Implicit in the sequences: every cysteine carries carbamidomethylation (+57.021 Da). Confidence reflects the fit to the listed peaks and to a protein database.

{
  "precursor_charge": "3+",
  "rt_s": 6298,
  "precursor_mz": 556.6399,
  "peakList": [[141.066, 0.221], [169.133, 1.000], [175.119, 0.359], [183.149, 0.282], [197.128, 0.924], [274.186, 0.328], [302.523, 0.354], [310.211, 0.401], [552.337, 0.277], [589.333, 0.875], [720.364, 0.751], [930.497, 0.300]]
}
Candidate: ADPVILEPLMSVEVR 90%
PTMs: none
Share of listed intensity explained: 86%
Bonds covered: 5 of 14
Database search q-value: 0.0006
Neutral mass: 1666.898 Da
Annotated peaks: {"internal-PV-CO": 169.133, "y(1)": 175.119, "internal-PV": 197.128, "y(2)": 274.186, "internal-PVI": 310.211, "internal-PVILE": 552.337, "y(5)": 589.333, "y(6)": 720.364, "y(8)": 930.497}

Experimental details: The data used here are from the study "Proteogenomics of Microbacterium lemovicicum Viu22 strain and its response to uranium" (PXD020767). Source species: Microbacterium sp. LEw-1055. Sample conditions: strain: Viu22. The peptides come from proteins digested with trypsin. Acquisition instrument: Q Exactive HF.